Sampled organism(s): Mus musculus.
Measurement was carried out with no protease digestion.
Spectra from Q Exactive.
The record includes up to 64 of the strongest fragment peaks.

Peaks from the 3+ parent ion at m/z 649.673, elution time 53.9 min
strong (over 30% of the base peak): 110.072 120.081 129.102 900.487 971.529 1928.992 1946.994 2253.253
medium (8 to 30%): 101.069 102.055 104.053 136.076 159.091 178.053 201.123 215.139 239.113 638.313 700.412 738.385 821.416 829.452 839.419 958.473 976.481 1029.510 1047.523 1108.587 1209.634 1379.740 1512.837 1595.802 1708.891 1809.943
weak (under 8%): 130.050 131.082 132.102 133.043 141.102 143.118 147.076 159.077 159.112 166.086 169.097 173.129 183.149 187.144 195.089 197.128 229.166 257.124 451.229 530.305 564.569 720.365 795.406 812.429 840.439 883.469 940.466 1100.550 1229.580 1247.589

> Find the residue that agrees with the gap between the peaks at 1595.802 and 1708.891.
Difference 113.089, in line with leucine or isoleucine (L/I) (residue mass 113.084).

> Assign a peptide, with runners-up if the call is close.
1. HTITDAVTHAAEGLGRLGQ, 0.99

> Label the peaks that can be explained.
m/z 110.072: immonium H
m/z 900.487: y9
m/z 1946.994: p
m/z 971.529: y10
m/z 700.412: y7
m/z 829.452: y8
m/z 1108.587: y11
m/z 1708.891: y17
m/z 1809.943: y18
m/z 239.113: b2
m/z 958.473: b9-H2O
m/z 102.055: immonium E
m/z 1209.634: y12
m/z 976.481: b9
m/z 821.416: b8-H2O
m/z 1029.510: b10-H2O
m/z 1047.523: b10
m/z 1595.802: y16
m/z 1379.740: y14
m/z 839.419: b8
m/z 215.139: internal TI
m/z 738.385: b7
m/z 201.123: internal VT
m/z 530.305: y5
m/z 173.129: internal VT-CO
m/z 720.365: b7-H2O
m/z 130.050: y1-NH3
m/z 1100.550: b11-H2O
m/z 197.128: internal TI-H2O
m/z 187.144: internal TI-CO
m/z 883.469: y9-NH3
m/z 147.076: y1
m/z 1229.580: b12-H2O
m/z 812.429: y8-NH3
m/z 1247.589: b12

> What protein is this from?
Protein FAM25A (Fam25a, Q8CF02), residues 71 to 89.